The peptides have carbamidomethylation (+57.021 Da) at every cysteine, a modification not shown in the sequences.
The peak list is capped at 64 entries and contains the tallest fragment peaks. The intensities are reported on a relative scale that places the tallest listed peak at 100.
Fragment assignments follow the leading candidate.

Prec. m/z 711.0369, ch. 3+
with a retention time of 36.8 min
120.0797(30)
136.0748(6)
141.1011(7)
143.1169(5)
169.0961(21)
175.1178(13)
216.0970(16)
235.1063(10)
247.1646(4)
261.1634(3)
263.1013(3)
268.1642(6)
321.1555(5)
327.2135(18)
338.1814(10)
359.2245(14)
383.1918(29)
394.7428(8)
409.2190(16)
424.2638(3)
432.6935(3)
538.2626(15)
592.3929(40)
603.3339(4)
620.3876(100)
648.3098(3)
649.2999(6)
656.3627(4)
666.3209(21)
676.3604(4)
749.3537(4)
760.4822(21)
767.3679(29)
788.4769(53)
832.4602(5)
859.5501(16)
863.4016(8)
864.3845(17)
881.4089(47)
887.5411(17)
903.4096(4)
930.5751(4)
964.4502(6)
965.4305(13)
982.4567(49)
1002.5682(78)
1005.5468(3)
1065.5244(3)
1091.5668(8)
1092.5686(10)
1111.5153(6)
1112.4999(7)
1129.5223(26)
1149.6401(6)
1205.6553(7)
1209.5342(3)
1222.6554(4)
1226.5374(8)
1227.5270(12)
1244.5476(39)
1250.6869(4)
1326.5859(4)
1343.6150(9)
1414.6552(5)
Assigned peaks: y1 175.1178, y2 338.1814, y3 409.2190, y4 538.2626, y5 666.3209, y6 767.3679, y7 881.4089, y8 982.4567, y9 1129.5223, y10 1244.5476, y11 1343.6150, y12 1414.6552, b3 327.2135, b4 424.2638, b5++ 261.1634, b6 620.3876, b7++ 359.2245, b8 788.4769, b8++ 394.7428, b9 887.5411, b10 1002.5682, b11 1149.6401, b12 1250.6869, y2-NH3 321.1555, y5-H2O 648.3098, y5-NH3 649.2999, y6-H2O 749.3537, y7-H2O 863.4016, y7-NH3 864.3845, y7-NH3++ 432.6935, y8-H2O 964.4502, y8-NH3 965.4305, y9-H2O 1111.5153, y9-NH3 1112.4999, y10-H2O 1226.5374, y10-NH3 1227.5270, y11-NH3 1326.5859, a2 143.1169, a6 592.3929, a8 760.4822, a9 859.5501, int. PA-CO 141.1011, int. PA 169.0961, int. TN 216.0970, int. AY 235.1063, int. DF 263.1013, int. VPA 268.1642, int. PAVD 383.1918, Imm-F 120.0797, Imm-Y 136.0748
Putative IDs:
- AVRPPVPAVDFTNTQEAYR | 99%
Modifications: none
Chemical formula: C95H147N27O29
Theoretical neutral mass: 2130.0858 Da
Bonds covered: 16 of 18
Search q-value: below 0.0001
Taxon: Mus musculus
Residues whose order the peaks leave open: A1-R3

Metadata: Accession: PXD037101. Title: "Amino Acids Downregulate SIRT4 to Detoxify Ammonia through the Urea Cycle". The sample comes from Mus musculus. The sample: material: liver; extract: carbamyl-lysine peptide immunoenrichment. Proteolytic enzyme: trypsin. Fragment spectra were generated by HCD and measured on Orbitrap Fusion Lumos.